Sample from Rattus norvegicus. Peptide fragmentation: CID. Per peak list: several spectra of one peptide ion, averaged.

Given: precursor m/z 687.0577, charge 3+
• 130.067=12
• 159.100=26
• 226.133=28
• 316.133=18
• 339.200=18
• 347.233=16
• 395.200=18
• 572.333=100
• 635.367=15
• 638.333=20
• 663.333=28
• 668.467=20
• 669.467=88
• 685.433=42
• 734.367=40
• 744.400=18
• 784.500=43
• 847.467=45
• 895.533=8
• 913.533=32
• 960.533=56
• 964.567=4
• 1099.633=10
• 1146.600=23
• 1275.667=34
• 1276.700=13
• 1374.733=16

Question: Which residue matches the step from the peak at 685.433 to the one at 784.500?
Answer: The match is valine (V): gap 99.067, residue mass 99.068.

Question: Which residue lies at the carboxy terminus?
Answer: That is lysine (K).

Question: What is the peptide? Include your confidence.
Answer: {"E[Glu->pyro-Glu]LSTLHALLWEVLPQLSK": "confident"}

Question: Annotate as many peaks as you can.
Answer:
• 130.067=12 [unknown]
• 159.100=26 [unknown]
• 226.133=28 [unknown]
• 316.133=18 [WE internal]
• 339.200=18 [LPQ internal]
• 347.233=16 [y3]
• 395.200=18 [b4-H2O]
• 572.333=100 [y5]
• 635.367=15 [unknown]
• 638.333=20 [b11++]
• 663.333=28 [b6]
• 668.467=20 [unknown]
• 669.467=88 [unknown]
• 685.433=42 [y6]
• 734.367=40 [b7]
• 744.400=18 [b13++]
• 784.500=43 [y7]
• 847.467=45 [b8]
• 895.533=8 [y8-H2O]
• 913.533=32 [y8]
• 960.533=56 [b9]
• 964.567=4 [unknown]
• 1099.633=10 [y9]
• 1146.600=23 [b10]
• 1275.667=34 [b11]
• 1276.700=13 [unknown]
• 1374.733=16 [b12]

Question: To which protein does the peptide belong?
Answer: Ras/Rap GTPase-activating protein SynGAP (Syngap1, Q9QUH6), residues 688 to 705.

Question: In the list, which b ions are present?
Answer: b6, b7, b8, b9, b10, b11, b12 and b13.

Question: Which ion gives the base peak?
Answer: Ion: y5. m/z: 572.333. Corresponds to the last 5 residues (PQLSK), charge 1+.